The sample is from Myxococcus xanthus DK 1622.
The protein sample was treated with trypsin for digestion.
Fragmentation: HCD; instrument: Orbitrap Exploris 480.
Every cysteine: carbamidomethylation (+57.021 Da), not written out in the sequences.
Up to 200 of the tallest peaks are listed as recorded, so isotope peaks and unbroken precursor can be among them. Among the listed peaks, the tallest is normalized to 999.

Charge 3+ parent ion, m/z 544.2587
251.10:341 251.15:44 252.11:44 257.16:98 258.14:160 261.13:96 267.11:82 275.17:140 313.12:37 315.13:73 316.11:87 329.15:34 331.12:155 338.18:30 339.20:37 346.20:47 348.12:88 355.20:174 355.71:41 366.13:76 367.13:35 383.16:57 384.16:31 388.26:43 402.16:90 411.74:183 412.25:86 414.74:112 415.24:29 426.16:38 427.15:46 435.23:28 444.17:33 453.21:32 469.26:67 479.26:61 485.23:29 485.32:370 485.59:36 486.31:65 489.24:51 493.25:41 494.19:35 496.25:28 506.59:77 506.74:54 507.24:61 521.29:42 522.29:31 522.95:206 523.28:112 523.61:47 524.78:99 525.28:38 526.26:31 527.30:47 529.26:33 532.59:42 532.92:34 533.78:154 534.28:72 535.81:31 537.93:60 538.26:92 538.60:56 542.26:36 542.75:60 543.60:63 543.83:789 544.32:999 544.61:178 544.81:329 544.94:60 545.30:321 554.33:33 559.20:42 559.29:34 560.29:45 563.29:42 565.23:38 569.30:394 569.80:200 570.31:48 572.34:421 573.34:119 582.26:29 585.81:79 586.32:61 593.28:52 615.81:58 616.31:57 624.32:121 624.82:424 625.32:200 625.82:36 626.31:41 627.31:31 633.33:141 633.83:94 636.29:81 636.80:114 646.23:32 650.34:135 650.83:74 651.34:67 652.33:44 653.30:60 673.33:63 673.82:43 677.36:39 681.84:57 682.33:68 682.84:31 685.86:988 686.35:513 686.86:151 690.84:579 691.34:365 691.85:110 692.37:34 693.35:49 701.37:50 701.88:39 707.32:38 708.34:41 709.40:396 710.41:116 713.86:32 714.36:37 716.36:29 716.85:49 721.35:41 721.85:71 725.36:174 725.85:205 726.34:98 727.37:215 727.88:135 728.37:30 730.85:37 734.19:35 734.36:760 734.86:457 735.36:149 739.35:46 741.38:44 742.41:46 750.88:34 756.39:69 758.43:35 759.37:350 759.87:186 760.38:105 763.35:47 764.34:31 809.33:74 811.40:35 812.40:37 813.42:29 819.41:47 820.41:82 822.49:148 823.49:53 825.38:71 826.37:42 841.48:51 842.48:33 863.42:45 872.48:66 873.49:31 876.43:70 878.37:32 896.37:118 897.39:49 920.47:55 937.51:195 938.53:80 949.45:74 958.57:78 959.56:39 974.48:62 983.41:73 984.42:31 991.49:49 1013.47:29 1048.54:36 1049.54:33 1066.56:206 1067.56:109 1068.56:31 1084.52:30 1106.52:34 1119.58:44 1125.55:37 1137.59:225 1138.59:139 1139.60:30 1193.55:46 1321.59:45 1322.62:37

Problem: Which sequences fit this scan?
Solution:
- YSDQAEDIHSPLQK (0.90)

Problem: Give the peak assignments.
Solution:
251.10	b2
251.15	int. IH
252.11	b2 M+1
257.16	y2-H2O
258.14	y2-NH3
275.17	y2
313.12	int. SDQ-H2O
315.13	int. DQA
316.11	int. AED
329.15	int. QAE
331.12	int. SDQ
338.18	int. IHS
339.20	int. PLQ
346.20	y6-H2O²⁺
348.12	b3-H2O
355.20	y6²⁺
355.71	y6²⁺ M+1
366.13	b3
388.26	y3
402.16	int. SDQA
411.74	y7²⁺
412.25	y7²⁺ M+1
435.23	int. IHSP
444.17	int. DQAE
453.21	int. DIHS
469.26	y8²⁺
494.19	b4
524.78	y9-H2O²⁺
525.28	y9-H2O²⁺ M+1
533.78	y9²⁺
534.28	y9²⁺ M+1
538.26	parent-H2O³⁺
554.33	y5-H2O
560.29	y10-H2O²⁺
565.23	b5
569.30	y10²⁺
569.80	y10²⁺ M+1
572.34	y5
573.34	y5 M+1
624.32	y11-H2O²⁺
624.82	y11-NH3²⁺
625.32	y11-NH3²⁺ M+1
625.82	y11-NH3²⁺ M+2
633.33	y11²⁺
633.83	y11²⁺ M+1
681.84	y12-H2O²⁺
682.33	y12-NH3²⁺
690.84	y12²⁺
691.34	y12²⁺ M+1
691.85	y12²⁺ M+2
692.37	y6-NH3
709.40	y6
710.41	y6 M+1
725.36	y13-H2O²⁺
725.85	y13-NH3²⁺
734.36	y13²⁺
734.86	y13²⁺ M+1
735.36	y13²⁺ M+2
822.49	y7
823.49	y7 M+1
937.51	y8
1048.54	y9-H2O
1049.54	y9-H2O M+1
1066.56	y9
1067.56	y9 M+1
1068.56	y9 M+2
1119.58	y10-H2O
1137.59	y10
1138.59	y10 M+1
1139.60	y10 M+2

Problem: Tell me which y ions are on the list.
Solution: y2, y3, y5, y6, y7, y8, y9, y10, y11, y12 and y13.

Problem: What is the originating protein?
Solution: Fatty acid desaturase family protein (MXAN_6306, Q1CYU2), residues 105 to 118.